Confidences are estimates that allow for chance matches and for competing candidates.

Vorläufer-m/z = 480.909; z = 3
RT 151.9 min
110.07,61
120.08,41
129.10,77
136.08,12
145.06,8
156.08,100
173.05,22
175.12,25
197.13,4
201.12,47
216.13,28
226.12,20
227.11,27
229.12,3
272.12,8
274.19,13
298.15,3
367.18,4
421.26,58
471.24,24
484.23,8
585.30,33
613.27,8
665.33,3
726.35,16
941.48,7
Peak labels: [(156.08, "y1 +H"), (227.11, "y2 +A"), (298.15, "y3 +A"), (484.23, "y4 +W"), (613.27, "y5 +E"), (726.35, "y6 +I"), (941.48, "y8 +SK"), (471.24, "y8^2"), (585.30, "y10^2 +DI"), (173.05, "b2 +DG"), (272.12, "b3 +V"), (145.06, "a2"), (201.12, "int IS"), (216.13, "int SK"), (229.12, "int DI"), (110.07, "Imm-H")]
Putative IDs:
1) DGVDISKIEWAAH (very strong, 99%)
Elemental formula: C64H97N17O21 | Calculated mass: 1439.7045 Da | Matched intensity: 61% | Backbone bonds with an ion: 9 of 12 | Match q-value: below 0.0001 | Protein's organism: Pseudomonas putida | Precursor neutral mass: 1439.705 Da | Order not fixed by the main ion series: D1-G2, D4-I5, S6-K7

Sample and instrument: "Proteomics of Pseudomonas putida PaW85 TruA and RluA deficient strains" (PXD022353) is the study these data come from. The material is from Pseudomonas putida KT2440. Sample details: strain: PaW85 (KT2440 isogenic); material: whole cells; genotype: wild type; medium: M9 glucose + casamino acids; time: mid-log phase. The protease used was trypsin. Spectra were acquired on LTQ Orbitrap XL.